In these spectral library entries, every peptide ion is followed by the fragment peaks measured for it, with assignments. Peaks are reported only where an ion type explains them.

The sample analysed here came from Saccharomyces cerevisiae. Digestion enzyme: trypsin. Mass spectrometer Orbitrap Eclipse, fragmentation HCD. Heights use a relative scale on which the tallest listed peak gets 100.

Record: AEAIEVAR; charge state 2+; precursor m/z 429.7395
102.055	23	imm E
158.093	10	y1-NH3
173.093	77	a2
175.120	48	y1
201.088	66	b2
229.131	13	y2-NH3
272.125	15	b3
314.172	11	internal EAI
345.225	31	y3
474.268	72	y4
587.353	42	y5
658.389	100	y6
Confidence in the match: firm

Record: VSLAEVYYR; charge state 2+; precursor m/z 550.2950
175.119	73	y1
600.315	37	y4
729.358	71	y5
800.395	100	y6
913.480	50	y7
1000.511	54	y8
Confidence in the match: firm

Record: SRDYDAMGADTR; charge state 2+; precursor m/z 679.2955
136.076	20	imm Y
158.093	6	y1-NH3
175.119	25	y1
227.115	6	b2-NH3
244.141	4	b2
276.167	100	y2
342.142	6	b3-NH3
359.169	5	b3
519.255	8	y5
637.258	28	b5
721.328	19	y7
836.352	5	y8
1082.421	68	b10
1114.444	6	y10
Confidence in the match: firm